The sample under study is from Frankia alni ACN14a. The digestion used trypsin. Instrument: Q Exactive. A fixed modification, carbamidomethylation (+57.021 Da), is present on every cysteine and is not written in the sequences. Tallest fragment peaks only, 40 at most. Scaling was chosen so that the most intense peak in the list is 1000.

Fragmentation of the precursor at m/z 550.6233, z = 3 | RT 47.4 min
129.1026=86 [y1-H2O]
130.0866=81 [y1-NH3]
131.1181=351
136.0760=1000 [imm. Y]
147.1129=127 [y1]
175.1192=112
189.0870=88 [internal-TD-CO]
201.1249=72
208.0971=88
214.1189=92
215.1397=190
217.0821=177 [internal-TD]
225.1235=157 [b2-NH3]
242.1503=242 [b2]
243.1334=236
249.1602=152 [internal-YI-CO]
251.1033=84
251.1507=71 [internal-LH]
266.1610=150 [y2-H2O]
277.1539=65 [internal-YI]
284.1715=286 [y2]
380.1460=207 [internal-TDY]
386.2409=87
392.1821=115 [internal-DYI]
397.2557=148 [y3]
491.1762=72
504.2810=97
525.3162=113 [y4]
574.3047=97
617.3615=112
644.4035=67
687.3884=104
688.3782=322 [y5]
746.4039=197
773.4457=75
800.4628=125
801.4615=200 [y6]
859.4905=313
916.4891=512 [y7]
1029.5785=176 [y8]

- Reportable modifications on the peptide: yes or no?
  No reportable modification.

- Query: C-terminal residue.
  Residue: lysine (K).

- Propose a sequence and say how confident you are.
  1. LQTDYIDLYQLHK	high, 99%

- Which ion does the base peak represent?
  mz=136.0760; ion=imm. Y; description=the immonium ion of tyrosine